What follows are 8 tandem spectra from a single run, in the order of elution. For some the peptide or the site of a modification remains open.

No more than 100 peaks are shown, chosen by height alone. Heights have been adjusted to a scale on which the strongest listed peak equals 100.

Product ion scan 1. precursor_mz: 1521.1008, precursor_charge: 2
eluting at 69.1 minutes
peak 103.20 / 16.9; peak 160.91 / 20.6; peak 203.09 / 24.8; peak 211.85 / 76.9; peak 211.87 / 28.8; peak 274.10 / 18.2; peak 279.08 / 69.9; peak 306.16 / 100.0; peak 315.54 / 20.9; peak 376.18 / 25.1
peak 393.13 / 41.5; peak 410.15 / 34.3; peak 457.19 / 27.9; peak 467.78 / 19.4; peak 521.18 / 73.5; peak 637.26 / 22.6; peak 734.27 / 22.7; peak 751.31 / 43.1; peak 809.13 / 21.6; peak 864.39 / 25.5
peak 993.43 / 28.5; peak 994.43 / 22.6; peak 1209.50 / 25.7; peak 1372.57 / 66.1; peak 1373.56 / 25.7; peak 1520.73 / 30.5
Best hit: M(+15.99)MNQPMSTMNEEEVYTDEINSEDMR with an M+1 precursor
Confidence in the match: weak
Could also be: MM(+15.99)NQPMSTMNEEEVYTDEINSEDMR with an M+1 precursor - very weak; M(+15.99)MNQPMSTMN(+0.98)EEEVYTDEINSEDMR - very weak
Organism: Clostridioides difficile
Peak labels (top candidate):
- 306.16: y2
- 637.26: y5
- 751.31: y6
- 864.39: y7
- 993.43: y8
- 1209.50: y10
- 1372.57: y11
- 279.08: b2
- 393.13: b3
- 521.18: b4
- 734.27: y6-NH3
- 457.19: b4-CH4SO
- 994.43: y8 isotope
- 1373.56: y11 isotope

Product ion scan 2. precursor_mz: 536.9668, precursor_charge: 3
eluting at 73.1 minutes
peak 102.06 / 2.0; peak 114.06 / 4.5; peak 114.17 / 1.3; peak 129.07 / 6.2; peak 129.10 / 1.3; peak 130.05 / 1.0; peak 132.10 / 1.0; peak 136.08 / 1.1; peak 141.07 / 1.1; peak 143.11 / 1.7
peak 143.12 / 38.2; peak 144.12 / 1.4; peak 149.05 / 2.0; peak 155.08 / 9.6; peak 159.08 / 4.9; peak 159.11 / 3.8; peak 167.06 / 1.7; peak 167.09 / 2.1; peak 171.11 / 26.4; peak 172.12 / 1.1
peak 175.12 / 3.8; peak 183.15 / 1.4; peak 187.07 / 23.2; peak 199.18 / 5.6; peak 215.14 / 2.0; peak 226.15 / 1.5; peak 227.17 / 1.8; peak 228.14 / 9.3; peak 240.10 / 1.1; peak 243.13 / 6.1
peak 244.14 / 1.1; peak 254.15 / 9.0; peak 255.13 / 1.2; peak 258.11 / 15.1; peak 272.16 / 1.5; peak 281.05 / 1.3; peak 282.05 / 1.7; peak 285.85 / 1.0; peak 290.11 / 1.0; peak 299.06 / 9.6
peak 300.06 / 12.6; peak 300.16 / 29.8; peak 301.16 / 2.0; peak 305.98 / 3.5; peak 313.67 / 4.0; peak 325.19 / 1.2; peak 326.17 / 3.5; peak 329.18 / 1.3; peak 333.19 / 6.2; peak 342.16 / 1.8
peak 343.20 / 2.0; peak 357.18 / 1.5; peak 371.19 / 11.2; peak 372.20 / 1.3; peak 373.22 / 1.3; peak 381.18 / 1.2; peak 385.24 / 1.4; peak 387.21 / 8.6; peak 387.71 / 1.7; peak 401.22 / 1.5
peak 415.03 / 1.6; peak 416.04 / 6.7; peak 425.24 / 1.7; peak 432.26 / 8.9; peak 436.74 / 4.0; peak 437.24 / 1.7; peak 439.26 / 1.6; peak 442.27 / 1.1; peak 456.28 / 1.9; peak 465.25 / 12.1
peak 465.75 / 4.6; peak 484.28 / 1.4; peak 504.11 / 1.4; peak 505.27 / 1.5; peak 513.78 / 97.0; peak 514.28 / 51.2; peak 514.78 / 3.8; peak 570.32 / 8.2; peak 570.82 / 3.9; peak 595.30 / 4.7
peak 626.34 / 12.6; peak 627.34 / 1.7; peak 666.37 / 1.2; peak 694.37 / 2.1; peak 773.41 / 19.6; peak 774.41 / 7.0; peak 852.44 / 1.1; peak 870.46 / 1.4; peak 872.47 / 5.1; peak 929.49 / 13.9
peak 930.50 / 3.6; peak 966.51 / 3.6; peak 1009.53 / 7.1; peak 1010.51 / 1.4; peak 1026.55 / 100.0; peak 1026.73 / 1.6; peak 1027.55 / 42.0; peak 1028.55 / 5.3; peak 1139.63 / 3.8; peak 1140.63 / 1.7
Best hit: VAGELLPGVFH(+57.02)VSAR
Confidence in the match: strong
Modifications: carbamidomethylation on H11; Precursor mass error: +0.1 ppm; Organism: Clostridioides difficile
Peak labels:
- 175.12: y1
- 333.19: y3
- 432.26: y4
- 626.34: y5
- 313.67: y5^2+
- 773.41: y6
- 387.21: y6^2+
- 872.47: y7
- 436.74: y7^2+
- 929.49: y8
- 465.25: y8^2+
- 1026.55: y9
- 513.78: y9^2+
- 1139.63: y10
- 570.32: y10^2+
- 171.11: b2
- 228.14: b3
- 357.18: b4
- 1009.53: y9-NH3
- 505.27: y9-NH3^2+
- 143.12: a2
- 329.18: a4
- 129.07: int AG
- 141.07: int SA-H2O
- 155.08: int PG
- 159.08: int SA
- 187.07: int GE
- 199.18: int LL-CO
- 215.14: int EL-CO
- 227.17: int LL
- 240.10: int AGE-H2O
- 243.13: int EL
- 254.15: int PGV
- 258.11: int AGE
- 300.16: int GEL
- 342.16: int FH(+57.02)
- 371.19: int AGEL
- 401.22: int PGVF
- 595.30: int PGVFH(+57.02)
- 694.37: int PGVFH(+57.02)V
- 102.06: E immonium
- 144.12: a2 isotope
- 172.12: b2 isotope
- 244.14: int EL isotope
- 301.16: int GEL isotope
- 372.20: int AGEL isotope
- 387.71: y6^2+ isotope
- 437.24: y7^2+ isotope
- 465.75: y8^2+ isotope
- 514.28: y9^2+ isotope
- 514.78: y9^2+ 2nd isotope
- 570.82: y10^2+ isotope
- 627.34: y5 isotope
- 774.41: y6 isotope
- 930.50: y8 isotope
- 1027.55: y9 isotope
- 1028.55: y9 2nd isotope
- 1140.63: y10 isotope

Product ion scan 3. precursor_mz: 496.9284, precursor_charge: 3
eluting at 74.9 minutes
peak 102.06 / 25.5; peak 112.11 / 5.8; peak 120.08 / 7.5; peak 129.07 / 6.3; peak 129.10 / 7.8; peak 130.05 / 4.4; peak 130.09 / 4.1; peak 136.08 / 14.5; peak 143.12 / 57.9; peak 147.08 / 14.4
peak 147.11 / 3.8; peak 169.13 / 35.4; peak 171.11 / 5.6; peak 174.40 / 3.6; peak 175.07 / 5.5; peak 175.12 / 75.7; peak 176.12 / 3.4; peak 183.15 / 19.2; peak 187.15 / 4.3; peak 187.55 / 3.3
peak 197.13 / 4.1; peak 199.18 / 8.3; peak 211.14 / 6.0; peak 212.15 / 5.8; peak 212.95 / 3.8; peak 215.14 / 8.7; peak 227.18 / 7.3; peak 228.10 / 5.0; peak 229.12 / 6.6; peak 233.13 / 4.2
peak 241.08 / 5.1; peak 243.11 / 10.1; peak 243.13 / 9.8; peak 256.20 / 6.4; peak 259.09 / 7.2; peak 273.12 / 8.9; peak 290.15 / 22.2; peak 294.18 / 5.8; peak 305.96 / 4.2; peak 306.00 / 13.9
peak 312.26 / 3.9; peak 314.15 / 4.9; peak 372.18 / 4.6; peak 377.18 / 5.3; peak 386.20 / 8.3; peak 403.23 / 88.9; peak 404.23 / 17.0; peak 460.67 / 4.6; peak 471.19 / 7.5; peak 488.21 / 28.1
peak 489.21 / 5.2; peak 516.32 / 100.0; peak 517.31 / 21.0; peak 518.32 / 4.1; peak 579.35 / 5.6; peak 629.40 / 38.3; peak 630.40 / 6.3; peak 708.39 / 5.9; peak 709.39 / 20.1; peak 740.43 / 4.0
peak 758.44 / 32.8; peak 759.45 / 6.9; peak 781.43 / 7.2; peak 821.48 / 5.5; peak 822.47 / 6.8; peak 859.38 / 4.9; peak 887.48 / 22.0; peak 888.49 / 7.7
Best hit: SSANQLEEIIIDR with an M+1 precursor
Confidence in the match: very strong
Modifications: none; Organism: Clostridioides difficile
Peak labels:
- 175.12: y1
- 290.15: y2
- 403.23: y3
- 516.32: y4
- 629.40: y5
- 758.44: y6
- 887.48: y7
- 175.07: b2
- 488.21: b5
- 859.38: b8
- 273.12: y2-NH3
- 386.20: y3-NH3
- 740.43: y6-H2O
- 228.10: b3-H2O
- 471.19: b5-NH3
- 147.08: a2
- 199.18: int II-CO
- 215.14: int LE-CO
- 227.18: int II
- 229.12: int ID
- 241.08: int EE-H2O
- 243.11: int NQ
- 243.13: int LE
- 259.09: int EE
- 314.15: int ANQ
- 372.18: int LEE
- 102.06: E immonium
- 176.12: y1 isotope
- 404.23: y3 isotope
- 489.21: b5 isotope
- 517.31: y4 isotope
- 518.32: y4 2nd isotope
- 630.40: y5 isotope
- 888.49: y7 isotope

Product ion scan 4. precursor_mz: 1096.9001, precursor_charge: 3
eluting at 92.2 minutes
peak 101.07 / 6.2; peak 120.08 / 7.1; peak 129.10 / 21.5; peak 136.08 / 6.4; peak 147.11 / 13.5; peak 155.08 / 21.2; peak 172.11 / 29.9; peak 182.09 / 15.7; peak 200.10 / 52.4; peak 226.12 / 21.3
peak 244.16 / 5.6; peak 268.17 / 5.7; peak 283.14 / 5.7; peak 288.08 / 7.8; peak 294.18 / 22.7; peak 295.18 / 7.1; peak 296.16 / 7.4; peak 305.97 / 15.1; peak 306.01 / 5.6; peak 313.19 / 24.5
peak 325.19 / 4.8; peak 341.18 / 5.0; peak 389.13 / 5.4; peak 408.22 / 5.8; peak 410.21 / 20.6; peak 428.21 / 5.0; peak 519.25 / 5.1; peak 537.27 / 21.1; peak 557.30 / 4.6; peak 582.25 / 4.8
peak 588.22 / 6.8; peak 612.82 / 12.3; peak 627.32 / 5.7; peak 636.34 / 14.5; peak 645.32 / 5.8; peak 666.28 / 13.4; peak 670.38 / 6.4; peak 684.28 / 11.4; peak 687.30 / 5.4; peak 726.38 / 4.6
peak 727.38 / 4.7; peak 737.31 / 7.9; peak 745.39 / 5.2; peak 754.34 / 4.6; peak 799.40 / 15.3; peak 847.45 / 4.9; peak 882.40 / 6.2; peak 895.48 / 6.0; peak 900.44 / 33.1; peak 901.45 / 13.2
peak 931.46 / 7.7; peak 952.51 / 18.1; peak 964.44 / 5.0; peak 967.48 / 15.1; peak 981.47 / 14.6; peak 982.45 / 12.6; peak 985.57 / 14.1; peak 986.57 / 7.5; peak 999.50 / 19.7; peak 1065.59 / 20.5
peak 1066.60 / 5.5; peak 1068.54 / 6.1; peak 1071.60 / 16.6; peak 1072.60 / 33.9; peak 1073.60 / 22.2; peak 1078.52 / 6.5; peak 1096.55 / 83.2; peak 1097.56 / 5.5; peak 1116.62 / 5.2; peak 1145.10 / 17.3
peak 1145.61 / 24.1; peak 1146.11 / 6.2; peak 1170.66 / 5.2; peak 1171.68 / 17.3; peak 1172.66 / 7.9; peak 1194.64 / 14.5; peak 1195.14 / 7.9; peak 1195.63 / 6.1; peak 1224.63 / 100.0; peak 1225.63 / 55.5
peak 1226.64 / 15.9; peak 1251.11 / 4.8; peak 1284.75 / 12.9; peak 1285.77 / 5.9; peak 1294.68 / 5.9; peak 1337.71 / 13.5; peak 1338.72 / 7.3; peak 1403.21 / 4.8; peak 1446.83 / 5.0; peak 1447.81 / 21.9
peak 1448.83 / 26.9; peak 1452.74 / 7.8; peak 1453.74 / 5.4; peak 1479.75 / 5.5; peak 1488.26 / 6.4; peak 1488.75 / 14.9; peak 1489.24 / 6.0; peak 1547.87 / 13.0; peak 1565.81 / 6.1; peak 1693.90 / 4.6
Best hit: QAIDGDTAQVGPQIAEKLDIPQVTYVQDFK with an M+1 precursor
Confidence in the match: very strong
Modifications: none; Organism: Clostridioides difficile
Peak labels:
- 147.11: y1
- 294.18: y2
- 537.27: y4
- 636.34: y5
- 799.40: y6
- 900.44: y7
- 999.50: y8
- 1224.63: y10
- 612.82: y10^2+
- 1337.71: y11
- 1452.74: y12
- 1565.81: y13
- 1693.90: y14
- 847.45: y14^2+
- 1116.62: y19^2+
- 1488.26: y27^2+
- 200.10: b2
- 313.19: b3
- 428.21: b4
- 1145.10: b22^2+
- 1194.64: b23^2+
- 129.10: y1-H2O
- 519.25: y4-H2O
- 1479.75: y27-NH3^2+
- 182.09: b2-H2O
- 295.18: b3-H2O
- 296.16: b3-NH3
- 410.21: b4-H2O
- 582.25: b6-H2O
- 684.28: b7-NH3
- 754.34: b8-H2O
- 882.40: b9-H2O
- 981.47: b10-H2O
- 982.45: b10-NH3
- 967.48: b19-NH3^2+
- 1488.75: b28-H2O^2+
- 101.07: a1
- 172.11: a2
- 155.08: int GP
- 226.12: int PQ
- 283.14: int GPQ
- 288.08: int DGD
- 325.19: int PQV
- 389.13: int DGDT
- 120.08: F immonium
- 136.08: Y immonium
- 901.45: y7 isotope
- 1145.61: b22^2+ isotope
- 1146.11: b22^2+ 2nd isotope
- 1195.14: b23^2+ isotope
- 1225.63: y10 isotope
- 1338.72: y11 isotope
- 1453.74: y12 isotope
- 1489.24: b28-H2O^2+ isotope

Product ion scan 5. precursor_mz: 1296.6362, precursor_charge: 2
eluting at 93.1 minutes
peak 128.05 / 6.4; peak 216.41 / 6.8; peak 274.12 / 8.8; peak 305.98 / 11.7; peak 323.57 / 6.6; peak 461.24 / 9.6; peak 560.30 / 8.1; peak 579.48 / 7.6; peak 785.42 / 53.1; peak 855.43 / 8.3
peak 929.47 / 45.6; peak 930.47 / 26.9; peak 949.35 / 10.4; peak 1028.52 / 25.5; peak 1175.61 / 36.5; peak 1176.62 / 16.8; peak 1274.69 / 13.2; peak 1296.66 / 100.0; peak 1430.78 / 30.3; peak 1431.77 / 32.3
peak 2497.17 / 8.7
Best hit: AM(+15.99)EDEEIDLVGVVFVGSPQVNAEK with an M+1 precursor
Confidence in the match: strong
Modifications: oxidation on M2; Organism: Clostridioides difficile
Peak labels:
- 461.24: y4
- 560.30: y5
- 785.42: y7
- 929.47: y9
- 1175.61: y11
- 1274.69: y12
- 1430.78: y14
- 949.35: b8
- 855.43: y8-NH3
- 930.47: y9 isotope
- 1176.62: y11 isotope

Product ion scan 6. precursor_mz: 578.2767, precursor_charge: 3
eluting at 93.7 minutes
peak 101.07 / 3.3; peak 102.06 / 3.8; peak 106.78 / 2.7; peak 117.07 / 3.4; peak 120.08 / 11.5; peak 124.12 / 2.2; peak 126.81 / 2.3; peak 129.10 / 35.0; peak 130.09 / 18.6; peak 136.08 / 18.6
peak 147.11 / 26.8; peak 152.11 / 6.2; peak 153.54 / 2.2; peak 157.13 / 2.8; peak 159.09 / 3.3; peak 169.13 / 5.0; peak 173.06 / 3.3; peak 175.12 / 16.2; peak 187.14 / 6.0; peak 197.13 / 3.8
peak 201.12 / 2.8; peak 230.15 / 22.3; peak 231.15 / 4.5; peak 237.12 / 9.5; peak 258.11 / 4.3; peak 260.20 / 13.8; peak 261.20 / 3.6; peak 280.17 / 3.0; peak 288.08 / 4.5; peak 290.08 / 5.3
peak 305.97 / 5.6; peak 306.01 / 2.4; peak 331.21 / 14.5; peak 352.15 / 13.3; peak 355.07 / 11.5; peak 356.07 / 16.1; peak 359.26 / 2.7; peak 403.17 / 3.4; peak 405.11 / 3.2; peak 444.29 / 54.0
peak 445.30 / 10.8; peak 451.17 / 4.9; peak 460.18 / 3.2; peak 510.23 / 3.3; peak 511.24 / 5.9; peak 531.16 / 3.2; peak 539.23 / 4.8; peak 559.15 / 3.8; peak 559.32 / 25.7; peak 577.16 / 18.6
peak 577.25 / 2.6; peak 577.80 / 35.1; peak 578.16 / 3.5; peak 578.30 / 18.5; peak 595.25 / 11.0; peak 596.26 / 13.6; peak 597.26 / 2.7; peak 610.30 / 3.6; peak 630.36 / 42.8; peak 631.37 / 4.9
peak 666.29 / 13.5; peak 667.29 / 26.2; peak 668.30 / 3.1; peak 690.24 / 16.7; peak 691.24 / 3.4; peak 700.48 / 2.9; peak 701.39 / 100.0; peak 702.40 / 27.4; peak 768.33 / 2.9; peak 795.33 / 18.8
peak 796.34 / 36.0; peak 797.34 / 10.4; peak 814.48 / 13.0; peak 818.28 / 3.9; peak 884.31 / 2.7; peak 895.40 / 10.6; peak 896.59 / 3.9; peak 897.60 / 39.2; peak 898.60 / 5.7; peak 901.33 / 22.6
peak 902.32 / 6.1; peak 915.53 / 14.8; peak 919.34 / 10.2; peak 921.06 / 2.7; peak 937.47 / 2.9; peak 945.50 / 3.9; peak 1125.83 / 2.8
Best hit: N(+0.98)GDC(+57.02)ELQTIAADLGVR
Confidence in the match: very strong
Modifications: deamidation on N1 and carbamidomethylation on C4; Precursor mass error: -0.9 ppm; Organism: Clostridioides difficile
Peak labels:
- 175.12: y1
- 331.21: y3
- 444.29: y4
- 559.32: y5
- 280.17: y5^2+
- 630.36: y6
- 701.39: y7
- 814.48: y8
- 915.53: y9
- 173.06: b2
- 288.08: b3
- 690.24: b6
- 919.34: b8
- 559.15: b5-H2O
- 901.33: b8-H2O
- 902.32: b8-NH3
- 258.11: int AAD
- 290.08: int C(+57.02)E
- 405.11: int DC(+57.02)E
- 101.07: Q immonium
- 102.06: E immonium
- 445.30: y4 isotope
- 631.37: y6 isotope
- 691.24: b6 isotope
- 702.40: y7 isotope

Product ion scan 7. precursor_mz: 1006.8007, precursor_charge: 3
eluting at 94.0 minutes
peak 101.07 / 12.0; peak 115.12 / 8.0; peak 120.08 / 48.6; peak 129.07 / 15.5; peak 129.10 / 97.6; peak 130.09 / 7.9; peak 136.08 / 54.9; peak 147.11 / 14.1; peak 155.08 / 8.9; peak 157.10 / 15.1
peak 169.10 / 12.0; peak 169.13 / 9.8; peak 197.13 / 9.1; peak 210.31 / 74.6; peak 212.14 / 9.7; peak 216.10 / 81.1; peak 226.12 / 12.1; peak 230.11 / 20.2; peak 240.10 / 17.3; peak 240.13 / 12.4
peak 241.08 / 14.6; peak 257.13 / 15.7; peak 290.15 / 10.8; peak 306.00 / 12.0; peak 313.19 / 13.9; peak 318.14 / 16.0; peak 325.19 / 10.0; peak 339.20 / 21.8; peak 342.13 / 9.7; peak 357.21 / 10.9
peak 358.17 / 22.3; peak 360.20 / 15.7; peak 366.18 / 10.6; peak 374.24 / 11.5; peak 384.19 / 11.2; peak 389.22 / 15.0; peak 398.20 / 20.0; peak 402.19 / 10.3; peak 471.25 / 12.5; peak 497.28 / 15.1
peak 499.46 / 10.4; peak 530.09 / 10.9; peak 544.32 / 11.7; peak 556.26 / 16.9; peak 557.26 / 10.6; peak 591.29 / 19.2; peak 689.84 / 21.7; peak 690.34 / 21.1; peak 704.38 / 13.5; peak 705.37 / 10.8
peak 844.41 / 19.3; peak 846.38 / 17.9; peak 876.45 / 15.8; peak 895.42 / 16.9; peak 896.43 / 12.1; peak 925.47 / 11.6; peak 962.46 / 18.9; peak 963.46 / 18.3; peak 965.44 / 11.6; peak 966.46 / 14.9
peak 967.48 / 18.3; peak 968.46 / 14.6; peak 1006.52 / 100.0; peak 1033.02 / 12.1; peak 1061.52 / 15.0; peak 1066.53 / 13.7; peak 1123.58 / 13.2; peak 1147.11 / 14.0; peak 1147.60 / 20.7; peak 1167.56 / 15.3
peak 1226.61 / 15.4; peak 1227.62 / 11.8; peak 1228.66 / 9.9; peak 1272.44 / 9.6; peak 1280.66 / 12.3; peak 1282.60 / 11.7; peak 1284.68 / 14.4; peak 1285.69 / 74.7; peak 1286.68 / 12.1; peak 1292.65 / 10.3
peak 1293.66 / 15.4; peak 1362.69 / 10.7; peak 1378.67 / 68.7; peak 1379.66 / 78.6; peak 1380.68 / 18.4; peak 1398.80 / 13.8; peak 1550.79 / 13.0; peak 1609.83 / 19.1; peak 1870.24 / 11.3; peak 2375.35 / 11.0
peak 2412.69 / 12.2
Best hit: TNISVPSQ(+0.98)DASM(+15.99)LFMPGYVEELGC(+57.02)GGIK with an M+1 precursor
Confidence in the match: weak
Could also be: TNISVPSQDASM(+15.99)LFMPGYVEELGC(+57.02)GGIK with an M+2 precursor - very weak; TNISVPSQDASMLFM(+15.99)PGYVEELGC(+57.02)GGIK with an M+2 precursor - very weak
Organism: Clostridioides difficile
Peak labels (top candidate):
- 147.11: y1
- 374.24: y4
- 591.29: y6
- 704.38: y7
- 962.46: y9
- 1061.52: y10
- 1378.67: y13
- 689.84: y13^2+
- 216.10: b2
- 129.10: y1-H2O
- 130.09: y1-NH3
- 357.21: y4-NH3
- 398.20: b4-H2O
- 497.28: b5-H2O
- 318.14: int PGY
- 120.08: F immonium
- 136.08: Y immonium
- 690.34: y13^2+ isotope
- 705.37: y7 isotope
- 963.46: y9 isotope
- 1379.66: y13 isotope

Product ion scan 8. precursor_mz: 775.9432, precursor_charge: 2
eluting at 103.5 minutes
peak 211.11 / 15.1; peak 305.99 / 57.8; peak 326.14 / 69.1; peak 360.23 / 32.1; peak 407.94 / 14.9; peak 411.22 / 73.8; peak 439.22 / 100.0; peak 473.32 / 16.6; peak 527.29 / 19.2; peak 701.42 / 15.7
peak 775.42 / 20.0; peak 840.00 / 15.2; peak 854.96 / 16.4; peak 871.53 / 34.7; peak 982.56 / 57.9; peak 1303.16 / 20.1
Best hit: LN(-17.03)DIIQGLDIINVK
Confidence in the match: moderate
Peak labels:
- 360.23: y3
- 473.32: y4
- 701.42: y6
- 871.53: y8
- 211.11: b2
- 326.14: b3
- 439.22: b4
- 982.56: y9-NH3
- 411.22: a4

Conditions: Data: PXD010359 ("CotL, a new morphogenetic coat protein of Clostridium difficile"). The sample is from Clostridioides difficile 630. Sample details: strain: 630; material: spores; extract: total spore proteins, urea 8 M. The proteins underwent trypsin digestion. The spectra come from Q Exactive HF, and fragmentation was by HCD.